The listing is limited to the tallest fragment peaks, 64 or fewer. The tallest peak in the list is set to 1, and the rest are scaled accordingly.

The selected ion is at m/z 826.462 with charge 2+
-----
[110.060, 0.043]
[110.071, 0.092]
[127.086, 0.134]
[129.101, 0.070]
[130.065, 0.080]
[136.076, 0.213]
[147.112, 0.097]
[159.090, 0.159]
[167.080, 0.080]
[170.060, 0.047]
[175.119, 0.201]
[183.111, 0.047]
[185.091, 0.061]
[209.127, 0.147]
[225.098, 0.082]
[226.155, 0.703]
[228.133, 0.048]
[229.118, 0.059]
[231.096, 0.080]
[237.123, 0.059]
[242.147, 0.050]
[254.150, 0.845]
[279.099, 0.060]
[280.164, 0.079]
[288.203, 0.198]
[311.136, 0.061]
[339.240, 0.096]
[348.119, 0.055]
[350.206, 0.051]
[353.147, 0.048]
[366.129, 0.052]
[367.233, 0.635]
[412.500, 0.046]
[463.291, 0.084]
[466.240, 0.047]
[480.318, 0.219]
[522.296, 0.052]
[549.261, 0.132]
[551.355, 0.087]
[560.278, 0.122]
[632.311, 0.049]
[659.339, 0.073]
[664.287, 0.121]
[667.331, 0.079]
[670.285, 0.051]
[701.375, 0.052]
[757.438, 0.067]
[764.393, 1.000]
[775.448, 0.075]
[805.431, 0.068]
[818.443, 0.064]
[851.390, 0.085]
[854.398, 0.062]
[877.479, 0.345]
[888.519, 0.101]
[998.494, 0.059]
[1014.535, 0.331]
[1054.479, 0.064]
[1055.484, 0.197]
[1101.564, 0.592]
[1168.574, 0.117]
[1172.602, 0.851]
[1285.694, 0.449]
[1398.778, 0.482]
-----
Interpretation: (+26)-QVLIASHLPSYELR, likely
Neutral mass: 1650.909 Da
Peaks accounted for: 110.071 (H immonium); 127.086 (a1); 136.076 (Y immonium); 167.080 (internal PS-H2O); 175.119 (y1); 185.091 (internal PS); 225.098 (internal SH); 226.155 (a2); 237.123 (b2-NH3); 254.150 (b2); 288.203 (y2); 339.240 (a3); 350.206 (b3-NH3); 367.233 (b3); 463.291 (b4-NH3); 480.318 (b4); 551.355 (b5); 667.331 (y5); 757.438 (b7-H2O); 764.393 (y6); 775.448 (b7); 877.479 (y7); 888.519 (b8); 1014.535 (y8); 1101.564 (y9); 1172.602 (y10); 1285.694 (y11); 1398.778 (y12)

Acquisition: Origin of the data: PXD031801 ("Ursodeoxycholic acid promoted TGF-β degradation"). Organism of origin: Mus musculus. The sample: strain: HEK293T; material: immunoprecipitate from cells. Proteolysis was carried out with trypsin. Run on Orbitrap Fusion Lumos, fragmented with HCD.